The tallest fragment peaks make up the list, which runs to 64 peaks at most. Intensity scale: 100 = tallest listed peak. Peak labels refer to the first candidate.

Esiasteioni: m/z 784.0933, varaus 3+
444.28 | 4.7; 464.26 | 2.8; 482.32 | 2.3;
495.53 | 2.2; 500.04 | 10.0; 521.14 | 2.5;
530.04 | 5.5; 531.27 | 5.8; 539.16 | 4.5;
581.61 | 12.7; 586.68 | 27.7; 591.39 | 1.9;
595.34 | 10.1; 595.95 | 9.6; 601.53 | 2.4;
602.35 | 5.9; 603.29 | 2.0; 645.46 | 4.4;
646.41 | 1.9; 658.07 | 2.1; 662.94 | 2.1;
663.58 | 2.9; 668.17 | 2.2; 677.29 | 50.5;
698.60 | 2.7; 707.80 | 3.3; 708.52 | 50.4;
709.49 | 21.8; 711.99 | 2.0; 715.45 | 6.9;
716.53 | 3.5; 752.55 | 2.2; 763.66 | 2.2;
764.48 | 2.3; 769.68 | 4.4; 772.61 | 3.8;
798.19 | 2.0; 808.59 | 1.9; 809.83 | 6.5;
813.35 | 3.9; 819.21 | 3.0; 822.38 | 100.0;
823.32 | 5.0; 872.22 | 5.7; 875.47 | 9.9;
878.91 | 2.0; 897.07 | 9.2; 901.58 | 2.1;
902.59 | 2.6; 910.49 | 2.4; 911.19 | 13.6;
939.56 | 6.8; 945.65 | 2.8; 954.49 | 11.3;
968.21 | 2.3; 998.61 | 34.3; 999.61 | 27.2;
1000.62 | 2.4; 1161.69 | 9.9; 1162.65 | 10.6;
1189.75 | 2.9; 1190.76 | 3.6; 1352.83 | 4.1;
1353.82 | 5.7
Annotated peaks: y4 (444.28); y5 (531.27); y6 (602.35); y7 (715.45); y9 (901.58); y10 (998.61); y10++ (500.04); y11 (1161.69); y11++ (581.61); y16++ (822.38); b2 (482.32); b4 (708.52); b6 (902.59); b9 (1189.75); b10 (1352.83); b10++ (677.29); b14++ (875.47); b15++ (910.49); b16++ (954.49); b3 or b9++ (595.34); y6 13C (603.29); b4 13C (709.49); y7 13C (716.53); y10 13C (999.61)
Best hit: (+229.16)-DHILPPSSIYPSVLASGPDR
Probability: 0.99
Could also be: none in contention
Modified residues: a TMT 6/10/11-plex tag on the N-terminus
Formula: C103[13C]4H169N26[15N]O32
Error: +2.1 ppm
Explained intensity: 68%
Bonds covered: 10 of 19
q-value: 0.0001
Species: Homo sapiens
Neutral mass: 2349.258 Da
Residues the ladder does not order: D1-H2, S7-I9, S12-V13, G17-R20

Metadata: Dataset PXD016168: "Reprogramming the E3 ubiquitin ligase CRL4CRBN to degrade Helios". Sample: Homo sapiens. Sample details: run type: fraction series; strain: Jurkat; material: cells; health: T-cell acute lymphoblastic leukemia cell line; time: 4 hours; tmt channels: vehicle (DMSO) x3, ALV1 1 µM, ALV2 1 µM; fraction: 19. The digest was prepared with trypsin. Mass spectrometer: Orbitrap Fusion Lumos. Fragmentation method: CID. Fragments were measured at unit resolution, so match them within 0.5 m/z.